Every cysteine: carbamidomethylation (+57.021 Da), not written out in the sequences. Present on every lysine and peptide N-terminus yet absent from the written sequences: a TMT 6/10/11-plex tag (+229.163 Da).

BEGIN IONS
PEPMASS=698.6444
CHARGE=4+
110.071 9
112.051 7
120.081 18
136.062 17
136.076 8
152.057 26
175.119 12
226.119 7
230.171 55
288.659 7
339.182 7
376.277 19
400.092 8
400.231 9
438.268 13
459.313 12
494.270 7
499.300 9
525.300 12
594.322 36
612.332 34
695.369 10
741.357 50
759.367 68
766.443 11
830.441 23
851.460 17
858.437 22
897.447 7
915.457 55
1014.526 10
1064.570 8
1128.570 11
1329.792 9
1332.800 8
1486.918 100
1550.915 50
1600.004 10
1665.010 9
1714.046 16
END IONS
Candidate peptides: {"AHSSM(+15.99)VGVNLPQKAGGFLM(+15.99)K": "99%"}
Mods: oxidation on M5 and oxidation on M19; Calculated mass: 2790.5493 Da; Mass error: -0.3 ppm; Share of listed intensity explained: 83%; Backbone bonds with an ion: 10 of 19; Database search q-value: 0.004; Source protein: Phosphoglycerate kinase 1 (PGK1, P00558); Protein positions: 172-191; Species: Homo sapiens
Matched peaks:
ion	m/z
imm. H	110.07
imm. F	120.08
PQ internal	226.12
intact tag	230.17
y1	376.28
b2	438.27
y2-CH4SO	459.31
b3	525.30
b4-H2O	594.32
b4	612.33
b5-CH4SO	695.37
b5-H2O	741.36
b5	759.37
y4-NH3	766.44
a6	830.44
b7-CH4SO	851.46
b6	858.44
b7-H2O	897.45
b7	915.46
b8	1014.53
b9-CH4SO	1064.57
b9	1128.57
y10-CH4SO	1486.92
y10	1550.92
y11-CH4SO	1600.00
y12-CH4SO	1714.05

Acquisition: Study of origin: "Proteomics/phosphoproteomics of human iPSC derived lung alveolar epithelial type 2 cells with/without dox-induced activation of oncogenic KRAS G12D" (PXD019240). Taxon: Homo sapiens. Proteins were digested with trypsin. The instrument used was Q Exactive HF-X. Fragments with a clear isotope pattern were recalculated as singly charged ions.